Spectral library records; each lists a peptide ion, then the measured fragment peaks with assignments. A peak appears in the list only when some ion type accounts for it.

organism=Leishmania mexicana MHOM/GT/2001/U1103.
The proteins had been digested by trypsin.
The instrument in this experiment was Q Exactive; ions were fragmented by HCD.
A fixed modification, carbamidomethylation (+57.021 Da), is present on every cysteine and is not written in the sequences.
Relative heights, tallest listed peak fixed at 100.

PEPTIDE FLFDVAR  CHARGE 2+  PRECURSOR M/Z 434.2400
187.108 7% = internal DV-CO
215.102 4% = internal DV
229.129 21% = y2-NH3+
233.165 72% = a2+
235.107 7% = internal FD-CO
246.156 9% = y2+
261.159 9% = b2+
263.103 21% = internal FD
286.139 3% = internal DVA
328.198 7% = y3-NH3+
345.224 84% = y3+
362.171 12% = internal FDV
376.186 6% = internal LFD
442.242 1% = y4-H2O+
443.224 6% = y4-NH3+
460.251 36% = y4+
590.292 6% = y5-NH3+
607.319 100% = y5+
720.403 19% = y6+
Confidence: 0.99